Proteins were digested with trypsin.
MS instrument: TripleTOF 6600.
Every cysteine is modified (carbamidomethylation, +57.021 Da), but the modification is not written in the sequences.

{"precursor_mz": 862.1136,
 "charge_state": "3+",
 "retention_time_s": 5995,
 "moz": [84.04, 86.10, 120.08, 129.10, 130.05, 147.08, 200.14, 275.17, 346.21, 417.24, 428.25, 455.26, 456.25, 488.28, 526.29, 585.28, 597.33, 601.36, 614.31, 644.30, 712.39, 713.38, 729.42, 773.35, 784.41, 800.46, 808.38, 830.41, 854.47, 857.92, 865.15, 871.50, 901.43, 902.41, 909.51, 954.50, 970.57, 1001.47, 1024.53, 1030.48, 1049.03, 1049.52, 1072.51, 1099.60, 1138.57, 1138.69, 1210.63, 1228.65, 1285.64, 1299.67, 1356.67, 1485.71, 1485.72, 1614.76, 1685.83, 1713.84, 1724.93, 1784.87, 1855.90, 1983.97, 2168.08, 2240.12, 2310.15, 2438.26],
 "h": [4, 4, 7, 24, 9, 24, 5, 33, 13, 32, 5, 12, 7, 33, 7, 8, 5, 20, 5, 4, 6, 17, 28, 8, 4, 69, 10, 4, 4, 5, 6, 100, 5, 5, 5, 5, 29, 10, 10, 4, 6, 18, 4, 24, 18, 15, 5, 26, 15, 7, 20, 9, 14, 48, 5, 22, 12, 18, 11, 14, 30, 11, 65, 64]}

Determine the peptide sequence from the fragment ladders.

Precursor m/z = 862.1136, charge = 3+, neutral mass = 2583.319 Da.

y series, read from the C-terminus, starting from water plus a proton (19.018):
y1 147.08: +128.06 = Q
y2 275.17: +128.09 = K
y3 346.21: +71.04 = A
y4 417.24: +71.03 = A
y5 488.28: +71.04 = A
y6 601.36: +113.08 = L/I
y7 729.42: +128.06 = Q
y8 800.46: +71.04 = A
y9 871.50: +71.04 = A
y10 970.57: +99.07 = V
y11 1099.60: +129.03 = E
y12 1228.65: +129.05 = E
y13 1299.67: +71.02 = A
Last y -> MH+ (whole peptide): 1284.66 = unidentified residues

For the b series, read from the N-terminus and start from a proton (1.007):
b 456.25: +455.24 = unidentified residues
b 585.28: +129.03 = E
b 713.38: +128.10 = K
b 909.51: +196.13 = a gap (could be P + V, in either order)
b 1024.53: +115.02 = D
b 1138.57: +114.04 = N
b 1285.64: +147.07 = F
b 1356.67: +71.03 = A
b 1485.72: +129.05 = E
b 1614.76: +129.04 = E
b 1713.84: +99.08 = V
b 1784.87: +71.03 = A
b 1855.90: +71.03 = A
b 1983.97: +128.07 = Q
b 2168.08: +184.11 = a gap (could be A + L/I, in either order)
b 2310.15: +142.07 = tentatively A + A
b 2438.26: +128.11 = K
From the end of the b ladder to the whole peptide (MH+, less water): 128.06 = Q

These singly charged ions give only part of the sequence: (455.24 Da)EK(196.13 Da)DNFAEEVAAQLAAAKQ. Any L could be I.

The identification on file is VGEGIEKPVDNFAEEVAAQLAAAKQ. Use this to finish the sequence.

The gap of 455.24 is VGEGI, calculated 455.238.
The gap of 196.13 is PV, calculated 196.121.
Peptide mass: 2583.318 Da (calculated).

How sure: 99%
Annotated peaks:
  871.50 y9
  800.46 y8
  2310.15 b23
  2438.26 b24
  1614.76 b15
  488.28 y5
  275.17 y2
  417.24 y4
  2168.08 b21
  970.57 y10
  729.42 y7
  1228.65 y12
  1099.60 y11
  147.08 y1
  129.10 a2
  1713.84 b16
  1356.67 b13
  601.36 y6
  1784.87 b17
  1138.57 b11
  713.38 b7
  1285.64 b12
  1485.72 b14
  1983.97 b19
  346.21 y3
  455.26 b9(2+)
  1855.90 b18
  1024.53 b10
  130.05 y1-NH3
  585.28 b6
  1299.67 y13
  456.25 b5
  120.08 immonium F
  712.39 y7-NH3
  1049.03 b20(2+)
  1210.63 y12-H2O
  428.25 a5
  200.14 AK internal
  1685.83 a16
  909.51 b9
  854.47 y9-NH3
  86.10 immonium L/I
  644.30 PVDNFA internal
  84.04 immonium E-H2O